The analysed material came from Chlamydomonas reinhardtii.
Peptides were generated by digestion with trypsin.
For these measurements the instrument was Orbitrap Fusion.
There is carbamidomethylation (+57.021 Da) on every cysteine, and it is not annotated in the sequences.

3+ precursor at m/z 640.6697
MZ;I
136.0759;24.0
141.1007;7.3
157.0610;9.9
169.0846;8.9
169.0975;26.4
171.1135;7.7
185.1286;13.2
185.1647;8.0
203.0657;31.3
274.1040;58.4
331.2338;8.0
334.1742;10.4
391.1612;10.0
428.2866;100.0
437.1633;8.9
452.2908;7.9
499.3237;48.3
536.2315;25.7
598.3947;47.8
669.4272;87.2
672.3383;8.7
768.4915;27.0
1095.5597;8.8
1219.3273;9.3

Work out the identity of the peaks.
  331.2338 y3
  428.2866 y4
  499.3237 y5
  598.3947 y6
  669.4272 y7
  768.4915 y8
  203.0657 b2
  274.1040 b3
  437.1633 b4
  536.2315 b5
  141.1007 int. AP-CO
  169.0975 int. AP
  171.1135 int. VA
  185.1286 int. IA
  334.1742 int. AYV
  136.0759 imm(Y)

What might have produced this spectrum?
{"SDAYVIAEDSTVAVAPALK": "very strong, 99%"}

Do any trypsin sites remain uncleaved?
None.

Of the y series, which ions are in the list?
y3, y4, y5, y6, y7 and y8.